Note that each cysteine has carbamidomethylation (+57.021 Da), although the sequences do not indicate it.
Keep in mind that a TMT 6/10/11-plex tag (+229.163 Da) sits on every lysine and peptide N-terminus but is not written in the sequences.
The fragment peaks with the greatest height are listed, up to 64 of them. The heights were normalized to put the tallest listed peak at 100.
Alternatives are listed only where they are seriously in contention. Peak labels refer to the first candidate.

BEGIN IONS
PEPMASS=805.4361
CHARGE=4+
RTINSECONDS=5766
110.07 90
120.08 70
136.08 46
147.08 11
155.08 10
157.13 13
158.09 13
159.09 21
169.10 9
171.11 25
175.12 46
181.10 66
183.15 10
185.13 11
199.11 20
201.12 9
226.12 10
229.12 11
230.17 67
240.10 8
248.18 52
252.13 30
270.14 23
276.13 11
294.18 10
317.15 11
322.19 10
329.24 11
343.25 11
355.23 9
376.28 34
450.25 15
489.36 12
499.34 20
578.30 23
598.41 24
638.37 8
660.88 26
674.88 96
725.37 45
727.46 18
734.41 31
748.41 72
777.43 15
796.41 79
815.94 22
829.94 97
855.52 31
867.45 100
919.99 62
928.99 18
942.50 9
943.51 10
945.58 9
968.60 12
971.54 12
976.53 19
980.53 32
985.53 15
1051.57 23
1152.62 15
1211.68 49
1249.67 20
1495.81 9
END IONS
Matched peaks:
m/z 175.12: y1 +R
m/z 322.19: y2 +F
m/z 450.25: y3 +Q
m/z 578.30: y4 +Q
m/z 725.37: y5 +F
m/z 796.41: y6 +A
m/z 867.45: y7 +A
m/z 980.53: y8 +I
m/z 1051.57: y9 +A
m/z 1152.62: y10 +T
m/z 1249.67: y11 +P
m/z 329.24: b1 +V
m/z 499.34: b3 +GL
m/z 598.41: b4 +V
m/z 727.46: b5 +E
m/z 855.52: b6 +Q
m/z 968.60: b7 +I
m/z 1211.68: b10 +GGE
m/z 674.88: b11(2+) +H
m/z 1495.81: b12 +F
m/z 748.41: b12(2+)
m/z 829.94: b13(2+) +Y
m/z 928.99: b15(2+) +PT
m/z 985.53: b16(2+) +L
m/z 158.09: y1-NH3
m/z 919.99: b15-H2O(2+)
m/z 976.53: b16-H2O(2+)
m/z 157.13: int AI-CO
m/z 171.11: int GL
m/z 181.10: int PT-H2O
m/z 185.13: int AI
m/z 199.11: int PT
m/z 201.12: int VE-CO
m/z 229.12: int VE
m/z 252.13: int PTA-H2O
m/z 270.14: int PTA
m/z 276.13: int FQ
m/z 110.07: Imm-H
m/z 120.08: Imm-F
m/z 136.08: Imm-Y
m/z 230.17: intact tag
Putative peptide: VGLVEQIGGEHFYPTLPTAIAAFQQFR (99%)
Formula: C148[13C]4H229N36[15N]O40; Calculated monoisotopic mass: 3217.7127 Da; Mass error: +0.8 ppm; Share of listed intensity explained: 80%; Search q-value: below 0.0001; From protein: Similar to plant sulfate transporter (Synpcc7942_1380, Q54756); Location: 535-561; Protein's organism: Synechococcus elongatus; Stretches of unproven order: G2-L3, G8-E10, P14-T15

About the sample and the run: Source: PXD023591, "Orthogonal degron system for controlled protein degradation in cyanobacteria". The origin of the sample is Synechococcus elongatus PCC 7942 = FACHB-805. The sample: strain: PCC 7942; method: TMT labelling, nanoLC-MS/MS Q Exactive HF-X, HCD DDA; mixed conditions: uninduced, 2 h induced, 4 h induced degron system (3 replicates each). Proteolytic enzyme: trypsin.